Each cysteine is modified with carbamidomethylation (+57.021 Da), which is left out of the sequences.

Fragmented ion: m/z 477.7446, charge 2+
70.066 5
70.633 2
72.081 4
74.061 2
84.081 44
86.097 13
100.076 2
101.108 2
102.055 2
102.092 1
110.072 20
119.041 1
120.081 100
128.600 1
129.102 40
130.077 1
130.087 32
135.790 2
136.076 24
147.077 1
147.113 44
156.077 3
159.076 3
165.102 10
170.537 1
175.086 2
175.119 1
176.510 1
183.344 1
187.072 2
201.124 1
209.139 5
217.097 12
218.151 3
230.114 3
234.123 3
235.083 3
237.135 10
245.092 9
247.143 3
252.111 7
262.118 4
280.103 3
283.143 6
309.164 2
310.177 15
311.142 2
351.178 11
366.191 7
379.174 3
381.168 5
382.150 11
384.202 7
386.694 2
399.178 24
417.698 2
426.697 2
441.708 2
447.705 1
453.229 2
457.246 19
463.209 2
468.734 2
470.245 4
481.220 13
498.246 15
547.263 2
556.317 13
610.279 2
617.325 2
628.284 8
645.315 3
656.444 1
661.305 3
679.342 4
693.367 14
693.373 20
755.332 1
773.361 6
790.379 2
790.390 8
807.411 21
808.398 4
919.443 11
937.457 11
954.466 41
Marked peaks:
y1 +K 147.113
y2 +Y 310.177
y3 +F 457.246
y4 +V 556.317
y5 +H 693.373
y6 +N 807.411
b2 +FN 262.118
b3 +H 399.178
b4 +V 498.246
b5 +F 645.315
y1-H2O 129.102
y1-NH3 130.087
y6-NH3 790.390
b2-NH3 245.092
b3-H2O 381.168
b3-NH3 382.150
b4-NH3 481.220
b5-NH3 628.284
a2 234.123
a5 617.325
internal-HV-CO 209.139
internal-HV 237.135
internal-VF 247.143
internal-NH 252.111
internal-NHV 351.178
internal-HVF 384.202
internal-HVFY 547.263
V immonium 72.081
K-NH3 immonium 84.081
K immonium 101.108
H immonium 110.072
F immonium 120.081
Y immonium 136.076
Putative peptide: FNHVFYK (99%)
Calculated monoisotopic mass: 953.4759 Da | Precursor error: -1.4 ppm

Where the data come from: The sample derives from Flavobacterium johnsoniae. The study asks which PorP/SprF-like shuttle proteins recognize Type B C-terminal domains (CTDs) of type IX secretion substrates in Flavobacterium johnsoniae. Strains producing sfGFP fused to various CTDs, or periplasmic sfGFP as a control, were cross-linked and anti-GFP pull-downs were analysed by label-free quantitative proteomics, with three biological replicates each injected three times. Cells cross-linked with DSSO, lysed in DDM, anti-GFP agarose pull-down, short SDS-PAGE stacking, in-gel trypsin digest; nanoLC C18 50 cm, Q Exactive Plus, data-dependent top-10 HCD, label-free quantification. Recorded for this sample: strain: CJ1827 (streptomycin-resistant derivative of ATCC 17061); material: cell lysate; medium: Casitone Yeast Extract (CYE); extract: anti-GFP co-immunoprecipitation after DSSO cross-linking. Proteolysis was carried out with trypsin. The mass spectrometer used for acquisition was Q Exactive Plus. The software merged each recognised isotope cluster into one peak at charge 1.